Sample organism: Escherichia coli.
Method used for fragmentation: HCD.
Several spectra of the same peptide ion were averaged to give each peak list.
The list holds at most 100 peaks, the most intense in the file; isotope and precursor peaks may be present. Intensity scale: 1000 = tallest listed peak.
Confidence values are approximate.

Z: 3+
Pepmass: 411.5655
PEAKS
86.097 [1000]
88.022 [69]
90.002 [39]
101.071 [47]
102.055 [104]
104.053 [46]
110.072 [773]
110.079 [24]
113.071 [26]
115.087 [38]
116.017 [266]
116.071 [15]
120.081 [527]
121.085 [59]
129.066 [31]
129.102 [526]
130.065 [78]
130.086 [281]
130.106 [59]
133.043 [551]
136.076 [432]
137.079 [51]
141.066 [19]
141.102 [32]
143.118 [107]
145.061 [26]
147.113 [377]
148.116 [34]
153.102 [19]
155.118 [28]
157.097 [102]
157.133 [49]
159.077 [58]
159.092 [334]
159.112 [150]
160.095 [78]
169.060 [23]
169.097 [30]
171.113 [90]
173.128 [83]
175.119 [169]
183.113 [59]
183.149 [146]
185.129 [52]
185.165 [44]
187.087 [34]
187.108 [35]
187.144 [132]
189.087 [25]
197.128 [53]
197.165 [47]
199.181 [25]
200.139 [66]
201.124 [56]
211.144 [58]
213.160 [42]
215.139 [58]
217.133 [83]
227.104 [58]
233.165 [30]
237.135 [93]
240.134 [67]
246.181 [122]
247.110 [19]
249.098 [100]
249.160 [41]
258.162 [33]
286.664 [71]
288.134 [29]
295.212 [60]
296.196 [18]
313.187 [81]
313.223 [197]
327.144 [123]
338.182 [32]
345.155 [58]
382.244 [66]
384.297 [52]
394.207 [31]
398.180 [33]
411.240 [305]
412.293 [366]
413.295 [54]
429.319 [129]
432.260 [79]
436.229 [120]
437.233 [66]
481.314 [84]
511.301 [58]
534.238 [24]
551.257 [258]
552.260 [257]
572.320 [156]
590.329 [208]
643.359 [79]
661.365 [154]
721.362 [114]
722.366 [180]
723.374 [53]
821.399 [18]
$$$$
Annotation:
mz,ion
147.113,y1
246.181,y2
432.260,y3
590.329,y5
661.365,y6
821.399,y7
200.139,b2
313.223,b3
572.320,b5
286.664,b5 2+
643.359,b6
129.102,y1-H2O
130.086,y1-NH3
183.113,b2-NH3
295.212,b3-H2O
296.196,b3-NH3
327.144,int(GTW-H2O)
345.155,int(GTW)
86.097,immonium L/I
133.043,immonium C(cam)
159.092,immonium W
130.106,y1-H2O M+1
148.116,y1 M+1
160.095,immonium W M+1
Candidates, best first:
1) KAIVC(+57.02)AGTWVK (0.99)
Modified residues: carbamidomethylation on C5; Chemical formula: C56H93N15O14S